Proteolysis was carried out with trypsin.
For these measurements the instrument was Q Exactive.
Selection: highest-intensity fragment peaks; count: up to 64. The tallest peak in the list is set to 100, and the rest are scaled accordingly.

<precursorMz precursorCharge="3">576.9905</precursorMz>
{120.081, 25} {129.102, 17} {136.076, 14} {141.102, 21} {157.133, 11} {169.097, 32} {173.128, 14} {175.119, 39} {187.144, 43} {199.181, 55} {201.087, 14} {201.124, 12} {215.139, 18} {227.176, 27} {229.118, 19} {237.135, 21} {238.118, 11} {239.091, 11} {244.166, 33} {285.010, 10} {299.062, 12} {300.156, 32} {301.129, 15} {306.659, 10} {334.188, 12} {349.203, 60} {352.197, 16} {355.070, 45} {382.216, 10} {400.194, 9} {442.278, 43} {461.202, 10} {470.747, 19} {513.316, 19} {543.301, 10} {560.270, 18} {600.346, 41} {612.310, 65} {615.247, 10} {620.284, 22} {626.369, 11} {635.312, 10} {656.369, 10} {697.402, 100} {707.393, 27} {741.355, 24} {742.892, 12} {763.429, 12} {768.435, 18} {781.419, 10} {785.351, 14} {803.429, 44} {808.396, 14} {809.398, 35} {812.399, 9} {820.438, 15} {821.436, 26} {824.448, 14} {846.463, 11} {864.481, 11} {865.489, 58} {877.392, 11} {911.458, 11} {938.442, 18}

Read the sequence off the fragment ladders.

The neutral mass calculated from the precursor m/z 576.9905 and charge 3+ is 1727.950 Da.

Series: y; read from: C-terminus; start: water plus a proton (19.018):
y1 175.119: +156.101 = R
y ion 442.278: +267.159 = an unassigned stretch
y ion 513.316: +71.038 = A
y ion 600.346: +87.030 = S
y ion 697.402: +97.056 = P
y ion 768.435: +71.033 = A
y ion 865.489: +97.054 = P
MH+ exceeds the last y ion by 863.47, corresponding to an unassigned stretch

The b ladder begins at 1.007 (a proton) and is read from the N-terminus:
b2 227.176: +226.169 = a gap consistent with L/I + L/I
b ion 626.369: +399.193 = an unassigned stretch
b ion 763.429: +137.060 = H
b ion 864.481: +101.052 = T

Result: [226.169 Da][399.193 Da]HTPAPSA[267.159 Da]R, incomplete where a mass is shown.

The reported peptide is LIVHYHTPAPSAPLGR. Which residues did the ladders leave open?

LI accounts for the 226.169 gap (calc. 226.168).
VHY accounts for the 399.193 gap (calc. 399.191).
PLG accounts for the 267.159 gap (calc. 267.158).
Whole peptide: calculated 1727.947 Da, measured 1727.950.

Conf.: 99%
Fragment matches:
mz,ion
136.076,Imm-Y
175.119,y1
199.181,a2
227.176,b2
349.203,y7++
382.216,b6++
442.278,y4
513.316,y5
543.301,y11-H2O++
600.346,y6
626.369,b5
697.402,y7
742.892,y14-H2O++
763.429,b6
768.435,y8
846.463,b7-H2O
864.481,b7
865.489,y9